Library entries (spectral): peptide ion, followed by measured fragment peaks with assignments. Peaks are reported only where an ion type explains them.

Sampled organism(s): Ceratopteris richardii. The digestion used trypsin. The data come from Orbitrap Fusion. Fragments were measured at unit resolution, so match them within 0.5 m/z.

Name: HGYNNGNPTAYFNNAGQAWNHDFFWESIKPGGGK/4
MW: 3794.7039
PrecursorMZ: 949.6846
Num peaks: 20
743.28 16 y8
757.35 35 b7
758.33 8 b7 isotope
818.64 20 b15^2
872.59 15 y9
988.65 19 y17^2
1014.18 44 y27^3
1026.50 30 b10
1027.38 20 b10 isotope
1081.18 75 y19^2
1116.59 21 y20^2
1189.52 14 b11
1190.52 8 b11 isotope
1230.62 100 y22^2
1296.22 21 b23^2
1304.36 32 y23^2
1336.64 8 b12
1369.69 15 b24^2
1385.78 27 y24^2
1520.52 11 y27^2
How sure: 99%

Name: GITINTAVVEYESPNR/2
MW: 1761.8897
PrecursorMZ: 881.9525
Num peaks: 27
386.25 15 y3
473.35 60 y4
474.20 12 y4 isotope
602.24 25 y5
746.39 9 y13^2
752.38 26 b8-H2O
753.47 15 b8-H2O isotope
765.36 40 y6
766.31 12 y6 isotope
770.49 14 b8
851.54 45 b9-H2O
894.41 61 y7
895.36 12 y7 isotope
993.44 100 y8
994.45 34 y8 isotope
998.60 12 b10
999.63 9 b10 isotope
1092.52 46 y9
1093.54 12 y9 isotope
1163.50 28 y10
1164.65 16 y10 isotope
1264.56 21 y11
1290.59 49 b12
1291.67 15 b12 isotope
1377.64 17 b13
1378.79 44 y12
1379.78 13 y12 isotope
How sure: 99%

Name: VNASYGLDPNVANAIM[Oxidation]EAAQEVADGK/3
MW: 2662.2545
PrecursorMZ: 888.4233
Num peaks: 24
319.16 38 y3
489.27 24 y5
618.46 23 y6
639.35 24 y12^2
688.38 26 b7-NH3
705.28 38 b7
729.35 22 y7-NH3
746.44 49 y7
767.49 34 y15^2
802.37 22 b8-H2O
817.35 58 y8
820.38 65 b8
922.62 76 y18^2
980.07 32 y19^2
1017.38 67 y10
1031.54 27 b10
1065.42 54 y21^2
1088.18 100 b21^2
1113.54 25 b11-NH3
1137.55 75 b22^2
1146.86 46 y22^2
1164.58 64 y11
1165.53 42 y11 isotope
1230.84 36 b24^2
How sure: 99%